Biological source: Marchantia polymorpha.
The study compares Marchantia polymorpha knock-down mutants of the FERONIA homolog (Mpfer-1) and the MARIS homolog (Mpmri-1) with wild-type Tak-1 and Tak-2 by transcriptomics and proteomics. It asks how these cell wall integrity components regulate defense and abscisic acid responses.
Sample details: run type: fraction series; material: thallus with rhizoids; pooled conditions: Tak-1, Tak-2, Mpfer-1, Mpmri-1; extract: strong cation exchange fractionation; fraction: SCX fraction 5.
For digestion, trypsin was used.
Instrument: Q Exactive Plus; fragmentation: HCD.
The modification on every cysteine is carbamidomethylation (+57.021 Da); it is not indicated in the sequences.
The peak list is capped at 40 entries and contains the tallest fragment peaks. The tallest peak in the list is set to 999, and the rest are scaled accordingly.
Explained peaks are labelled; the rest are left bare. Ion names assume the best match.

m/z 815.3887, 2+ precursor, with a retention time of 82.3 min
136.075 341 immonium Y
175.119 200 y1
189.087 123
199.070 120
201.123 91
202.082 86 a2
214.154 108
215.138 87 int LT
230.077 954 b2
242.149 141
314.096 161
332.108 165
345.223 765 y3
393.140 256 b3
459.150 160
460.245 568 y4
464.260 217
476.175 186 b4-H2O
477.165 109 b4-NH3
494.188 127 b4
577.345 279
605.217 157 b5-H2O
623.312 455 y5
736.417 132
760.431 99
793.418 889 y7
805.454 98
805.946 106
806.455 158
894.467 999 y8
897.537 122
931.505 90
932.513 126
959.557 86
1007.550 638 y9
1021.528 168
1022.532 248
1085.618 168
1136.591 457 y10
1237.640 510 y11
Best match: DNYTELTGLYN(deam)GLR
Confidence in the match: firm, 99%
Chemical formula: C71H108N18O26 | Precursor error: -3.3 ppm | Bond coverage: 10 of 13 | Measured neutral mass: 1628.763 Da